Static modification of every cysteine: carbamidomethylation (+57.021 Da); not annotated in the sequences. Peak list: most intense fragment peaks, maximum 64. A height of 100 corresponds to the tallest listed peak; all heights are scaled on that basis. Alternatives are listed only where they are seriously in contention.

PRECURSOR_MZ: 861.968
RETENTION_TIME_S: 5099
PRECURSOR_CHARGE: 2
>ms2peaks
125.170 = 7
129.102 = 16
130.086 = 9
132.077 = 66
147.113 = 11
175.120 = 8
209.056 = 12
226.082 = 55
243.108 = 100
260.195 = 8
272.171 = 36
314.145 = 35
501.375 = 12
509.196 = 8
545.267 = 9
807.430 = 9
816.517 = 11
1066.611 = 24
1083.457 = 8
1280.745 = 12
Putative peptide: NQAETLSYSIDKLIK - high, 99%
Calculated mass: 1721.9200 Da | Intensity explained: 64% | Observed mass: 1721.921 Da
Fragment assignments:
129.102 → y1-H2O
130.086 → y1-NH3
147.113 → y1
226.082 → b2-NH3
243.108 → b2
260.195 → y2
314.145 → b3
501.375 → y4
816.517 → y7
1066.611 → y9
1280.745 → y11

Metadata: Species sampled: Microbacterium sp. LEw-1055. Sample details: strain: Viu22. The proteins had been digested by trypsin. The experiment used Q Exactive HF as its mass spectrometer.